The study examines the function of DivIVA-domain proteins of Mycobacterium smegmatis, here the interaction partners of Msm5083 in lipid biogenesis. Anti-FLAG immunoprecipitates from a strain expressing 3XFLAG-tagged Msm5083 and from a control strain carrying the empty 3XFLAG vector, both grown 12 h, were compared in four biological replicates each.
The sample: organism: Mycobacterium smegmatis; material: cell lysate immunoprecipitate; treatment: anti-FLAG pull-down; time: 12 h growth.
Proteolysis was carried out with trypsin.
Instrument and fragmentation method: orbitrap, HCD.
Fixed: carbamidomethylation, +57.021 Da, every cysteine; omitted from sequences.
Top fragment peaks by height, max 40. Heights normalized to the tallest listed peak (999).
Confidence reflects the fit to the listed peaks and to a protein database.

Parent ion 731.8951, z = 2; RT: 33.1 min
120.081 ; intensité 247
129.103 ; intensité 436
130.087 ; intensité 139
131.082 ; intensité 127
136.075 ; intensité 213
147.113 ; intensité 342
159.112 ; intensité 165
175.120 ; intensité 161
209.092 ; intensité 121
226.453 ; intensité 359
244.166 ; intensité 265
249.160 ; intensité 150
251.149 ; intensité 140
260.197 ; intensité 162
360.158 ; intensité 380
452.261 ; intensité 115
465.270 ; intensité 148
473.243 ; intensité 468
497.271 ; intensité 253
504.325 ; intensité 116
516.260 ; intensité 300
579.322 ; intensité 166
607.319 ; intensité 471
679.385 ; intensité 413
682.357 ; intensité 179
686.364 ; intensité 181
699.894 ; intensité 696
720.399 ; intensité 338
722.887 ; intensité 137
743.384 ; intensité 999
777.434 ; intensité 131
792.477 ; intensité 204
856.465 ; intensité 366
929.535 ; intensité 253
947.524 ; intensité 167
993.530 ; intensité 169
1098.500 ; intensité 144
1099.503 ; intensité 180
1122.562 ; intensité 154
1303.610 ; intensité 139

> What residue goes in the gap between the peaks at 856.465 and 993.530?
Delta = 137.065; match: histidine (H) (residue mass 137.059).

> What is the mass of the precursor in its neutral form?
Result 1461.776 Da; calc: (m/z − 1.00728) × 2.

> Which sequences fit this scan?
VGLAEHLGGIPM[Oxidation]PR
Confidence in the match: confident, 99%
Not ruled out: n/a

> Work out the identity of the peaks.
{"y1": 175.120, "y4": 516.260, "y6": 686.364, "y7": 743.384, "y8": 856.465, "y9": 993.530, "y9^2": 497.271, "y10": 1122.562, "y13^2": 682.357, "b6": 607.319, "b7": 720.399, "b8": 777.434, "b10": 947.524, "y4-64": 452.261, "y7-64": 679.385, "b10-18": 929.535, "b10-18^2": 465.270, "a2": 129.103, "a6": 579.322, "prec-64^2": 699.894, "prec-18^2": 722.887, "int(HL)": 251.149}

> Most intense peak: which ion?
m/z 743.384 is y7: the last 7 residues (GGIPMPR), charge 1+.

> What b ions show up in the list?
b6, b7, b8 and b10.